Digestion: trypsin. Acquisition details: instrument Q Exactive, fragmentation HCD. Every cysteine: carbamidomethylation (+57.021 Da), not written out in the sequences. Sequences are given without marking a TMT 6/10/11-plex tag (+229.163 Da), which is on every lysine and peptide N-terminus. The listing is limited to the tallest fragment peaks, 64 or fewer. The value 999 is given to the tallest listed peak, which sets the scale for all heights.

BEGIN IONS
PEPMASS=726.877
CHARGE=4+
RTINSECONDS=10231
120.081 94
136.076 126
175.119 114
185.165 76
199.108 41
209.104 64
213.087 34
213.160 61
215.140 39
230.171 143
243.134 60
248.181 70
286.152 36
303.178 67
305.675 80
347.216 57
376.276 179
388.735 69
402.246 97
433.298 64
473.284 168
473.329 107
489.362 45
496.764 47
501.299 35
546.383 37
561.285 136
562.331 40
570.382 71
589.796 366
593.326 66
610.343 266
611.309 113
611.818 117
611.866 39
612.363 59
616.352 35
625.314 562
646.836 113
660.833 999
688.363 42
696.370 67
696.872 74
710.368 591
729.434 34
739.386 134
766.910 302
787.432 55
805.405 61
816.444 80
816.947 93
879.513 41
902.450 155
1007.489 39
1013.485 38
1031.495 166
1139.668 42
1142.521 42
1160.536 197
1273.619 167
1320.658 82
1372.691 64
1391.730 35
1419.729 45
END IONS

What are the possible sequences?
{"RDGFVMGEGAAVLVLEEYEHAVQR": "almost certain, 99%"}

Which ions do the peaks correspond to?
- imm F, 120.08
- imm Y, 136.08
- y1, 175.12
- VL-CO internal, 185.17
- HA internal, 209.10
- VL internal, 213.16
- LE-CO internal, 215.14
- cleaved tag, 230.17
- LE internal, 243.13
- y2-NH3, 286.15
- y2, 303.18
- y5++, 305.68
- y3, 402.25
- y4, 473.28
- b7++, 496.76
- b2, 501.30
- b8++, 561.29
- b9++, 589.80
- y5, 610.34
- b10++, 625.31
- b11++, 660.83
- b4-NH3, 688.36
- b12++, 710.37
- y6, 739.39
- b13++, 766.91
- b5-NH3, 787.43
- b14++, 816.44
- b14++ isotope, 816.95
- y7, 902.45
- y8-H2O, 1013.49
- y8, 1031.50
- y9-H2O, 1142.52
- y9, 1160.54
- y10, 1273.62
- b11, 1320.66
- y11, 1372.69
- a12, 1391.73
- b12, 1419.73

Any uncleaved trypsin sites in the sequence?
1, after R1.

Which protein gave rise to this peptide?
3-oxoacyl-[acyl-carrier-protein] synthase, mitochondrial (OXSM, Q9NWU1), residues 271 to 294.